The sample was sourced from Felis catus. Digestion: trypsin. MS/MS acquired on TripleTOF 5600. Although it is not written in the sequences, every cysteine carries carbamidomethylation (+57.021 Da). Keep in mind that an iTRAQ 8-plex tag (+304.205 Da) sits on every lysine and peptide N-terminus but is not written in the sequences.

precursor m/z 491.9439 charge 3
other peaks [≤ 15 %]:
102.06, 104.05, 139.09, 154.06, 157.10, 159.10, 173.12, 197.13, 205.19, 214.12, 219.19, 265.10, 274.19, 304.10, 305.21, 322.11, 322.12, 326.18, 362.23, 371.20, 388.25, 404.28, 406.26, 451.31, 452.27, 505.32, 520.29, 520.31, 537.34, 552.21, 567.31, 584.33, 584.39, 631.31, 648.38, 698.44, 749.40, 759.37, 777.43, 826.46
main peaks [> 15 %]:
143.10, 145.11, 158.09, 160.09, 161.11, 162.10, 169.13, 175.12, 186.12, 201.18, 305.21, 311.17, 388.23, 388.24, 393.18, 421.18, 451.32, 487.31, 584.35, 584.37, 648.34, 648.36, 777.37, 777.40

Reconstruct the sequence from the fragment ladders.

For the precursor at m/z 491.9439 in charge state 3+, the neutral mass is 1472.810 Da.

Beginning at water plus a proton (19.018), read the y ions from the C-terminus:
y1 175.12: +156.10 = R
y2 274.19: +99.07 = V
y3 388.23: +114.04 = N
y4 487.31: +99.08 = V
y5 584.35: +97.04 = P
y7 826.46: +242.11 = a mass that would fit E + L/I, or N + Q
From the end of the y ladder to the whole peptide (MH+): 647.36 = an unresolved gap

b series read N-terminus first; origin at a proton (1.007):
b1 406.26: +405.25 = T with the terminal +304.21
b2 520.31: +114.05 = N
b3 648.36: +128.05 = Q
b4 777.40: +129.04 = E

From b 777.40, y 584.35 and the neutral mass: 113.07 = L/I

Record: peptide TNQEIPVNVR, matched; mass 1472.825 Da, calculated. The masses do not tell L from I, so that choice is not read from the ladders.

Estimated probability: 99%
Peak assignments: 102.06 = imm E | 158.09 = y1-NH3 | 175.12 = y1 | 274.19 = y2 | 311.17 = internal PVN | 371.20 = y3-NH3 | 388.23 = y3 | 406.26 = b1 | 487.31 = y4 | 520.31 = b2 | 567.31 = y5-NH3 | 584.35 = y5 | 648.36 = b3 | 777.40 = b4 | 826.46 = y7